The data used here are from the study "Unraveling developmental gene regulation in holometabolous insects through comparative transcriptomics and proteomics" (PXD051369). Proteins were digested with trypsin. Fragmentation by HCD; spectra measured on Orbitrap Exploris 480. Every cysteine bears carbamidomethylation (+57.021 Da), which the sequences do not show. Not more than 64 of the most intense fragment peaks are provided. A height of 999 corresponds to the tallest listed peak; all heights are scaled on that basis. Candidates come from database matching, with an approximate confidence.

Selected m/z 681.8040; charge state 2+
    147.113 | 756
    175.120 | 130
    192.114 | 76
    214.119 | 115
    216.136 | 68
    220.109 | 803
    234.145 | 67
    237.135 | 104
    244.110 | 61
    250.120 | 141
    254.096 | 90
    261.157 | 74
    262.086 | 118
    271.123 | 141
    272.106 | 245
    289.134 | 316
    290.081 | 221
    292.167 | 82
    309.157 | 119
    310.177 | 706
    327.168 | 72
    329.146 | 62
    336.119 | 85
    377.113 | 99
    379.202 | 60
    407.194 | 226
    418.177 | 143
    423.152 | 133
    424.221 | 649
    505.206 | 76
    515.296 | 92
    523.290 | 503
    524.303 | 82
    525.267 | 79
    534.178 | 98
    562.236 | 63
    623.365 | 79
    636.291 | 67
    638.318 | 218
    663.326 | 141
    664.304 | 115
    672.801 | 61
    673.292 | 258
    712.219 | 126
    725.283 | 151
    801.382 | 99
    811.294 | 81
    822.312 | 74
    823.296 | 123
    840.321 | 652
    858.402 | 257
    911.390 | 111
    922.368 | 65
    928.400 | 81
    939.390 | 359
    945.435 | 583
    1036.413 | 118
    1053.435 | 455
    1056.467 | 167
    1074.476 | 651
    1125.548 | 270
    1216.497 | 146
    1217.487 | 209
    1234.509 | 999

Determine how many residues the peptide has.
Length: 11 residues.

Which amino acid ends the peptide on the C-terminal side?
Residue: lysine (K).

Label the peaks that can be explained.
mz,ion
147.113,y1
310.177,y2
424.221,y3
523.290,y4
638.318,y5
801.382,y6
858.402,y7
945.435,y8
1074.476,y9
1234.509,y10
289.134,b2
418.177,b3
505.206,b4
562.236,b5
840.321,b7
939.390,b8
1053.435,b9
1216.497,b10
292.167,y2-H2O
407.194,y3-NH3
928.400,y8-NH3
1056.467,y9-H2O
1217.487,y10-NH3
271.123,b2-H2O
272.106,b2-NH3
822.312,b7-H2O
823.296,b7-NH3
922.368,b8-NH3
1036.413,b9-NH3
911.390,a8
672.801,precursor-H2O²⁺
673.292,precursor-NH3²⁺
214.119,int(VN)
262.086,int(CE-CO)
290.081,int(CE)
329.146,int(DVN)
336.119,int(GYD)
377.113,int(CES)
423.152,int(SGYD)

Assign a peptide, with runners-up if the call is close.
KCESGYDVNYK - confident

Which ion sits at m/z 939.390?
Ion: b8. m/z: 939.390. Corresponds to the first 8 residues (KCESGYDV), charge 1+.

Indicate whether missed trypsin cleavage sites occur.
1 in total, after K1.

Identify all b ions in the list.
b2, b3, b4, b5, b7, b8, b9 and b10.

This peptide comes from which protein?
Cathepsin B (Q9BLI9), residues 212 to 222.